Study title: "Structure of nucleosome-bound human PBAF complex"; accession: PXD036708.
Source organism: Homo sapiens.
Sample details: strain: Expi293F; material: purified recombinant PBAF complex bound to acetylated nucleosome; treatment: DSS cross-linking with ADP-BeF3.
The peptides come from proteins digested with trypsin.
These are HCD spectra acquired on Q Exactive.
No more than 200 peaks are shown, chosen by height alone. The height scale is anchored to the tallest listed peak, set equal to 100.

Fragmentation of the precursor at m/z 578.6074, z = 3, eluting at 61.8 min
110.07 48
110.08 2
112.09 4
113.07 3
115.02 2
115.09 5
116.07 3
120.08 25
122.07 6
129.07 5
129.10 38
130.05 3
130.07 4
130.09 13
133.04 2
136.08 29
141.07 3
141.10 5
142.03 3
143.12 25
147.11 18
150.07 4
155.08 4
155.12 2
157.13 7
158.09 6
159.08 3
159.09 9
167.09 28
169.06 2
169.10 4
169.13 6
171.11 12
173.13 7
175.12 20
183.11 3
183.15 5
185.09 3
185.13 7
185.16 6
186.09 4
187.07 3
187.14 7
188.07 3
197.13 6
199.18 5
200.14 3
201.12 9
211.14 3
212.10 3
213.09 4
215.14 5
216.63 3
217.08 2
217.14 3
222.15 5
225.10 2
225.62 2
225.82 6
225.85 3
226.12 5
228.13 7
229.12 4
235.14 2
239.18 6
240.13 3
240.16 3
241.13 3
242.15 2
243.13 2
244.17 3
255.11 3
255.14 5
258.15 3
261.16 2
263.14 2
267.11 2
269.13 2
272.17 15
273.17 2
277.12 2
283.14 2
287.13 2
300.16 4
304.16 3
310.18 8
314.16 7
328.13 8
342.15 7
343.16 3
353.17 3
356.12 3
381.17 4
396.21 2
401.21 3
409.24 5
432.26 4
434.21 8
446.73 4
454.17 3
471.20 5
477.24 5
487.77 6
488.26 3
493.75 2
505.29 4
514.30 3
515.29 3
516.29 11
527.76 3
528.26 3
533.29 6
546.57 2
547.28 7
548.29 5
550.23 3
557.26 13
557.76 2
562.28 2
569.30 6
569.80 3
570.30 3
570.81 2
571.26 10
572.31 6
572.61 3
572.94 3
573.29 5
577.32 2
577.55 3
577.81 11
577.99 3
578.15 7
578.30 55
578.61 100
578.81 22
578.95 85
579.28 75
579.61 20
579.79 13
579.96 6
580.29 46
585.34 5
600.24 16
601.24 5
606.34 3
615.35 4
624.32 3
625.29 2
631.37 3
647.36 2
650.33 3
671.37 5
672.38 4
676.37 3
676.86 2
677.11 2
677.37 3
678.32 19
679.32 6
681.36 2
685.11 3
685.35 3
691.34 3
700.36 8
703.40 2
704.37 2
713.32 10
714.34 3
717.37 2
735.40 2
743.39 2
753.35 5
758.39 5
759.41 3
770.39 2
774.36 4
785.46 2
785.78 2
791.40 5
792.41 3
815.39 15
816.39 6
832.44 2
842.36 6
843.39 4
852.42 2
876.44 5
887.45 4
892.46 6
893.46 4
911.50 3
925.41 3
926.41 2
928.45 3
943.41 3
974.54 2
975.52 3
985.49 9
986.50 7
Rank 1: H[+57.0215]FEELETIMDREK
How sure: 55%
Competing matches: [+57.0215]-HFEELETIMDREK - 15%
These differ only in where the modification sits.
Labelled peaks for the first candidate:
578.61 → prec^3+
578.95 → prec^3+ iso1
579.28 → prec^3+ iso2
110.07 → immonium H
129.10 → y1-H2O
167.09 → a1
120.08 → immonium F
579.61 → prec^3+ iso3
678.32 → y5
147.11 → y1
600.24 → b4
130.09 → y1-NH3
713.32 → b5
314.16 → a2
547.28 → y4
342.15 → b2
892.46 → y7
842.36 → b6
679.32 → y5 iso1
791.40 → y6
471.20 → b3
601.24 → b4 iso1
112.09 → immonium R-NH3
432.26 → y3
893.46 → y7 iso1
446.73 → y7^2+
925.41 → b7-H2O
258.15 → y2-H2O
343.16 → b2 iso1
216.63 → y3^2+
572.61 → prec-H2O^3+
572.94 → prec-NH3^3+
943.41 → b7
792.41 → y6 iso1
396.21 → y6^2+
926.41 → b7-H2O iso1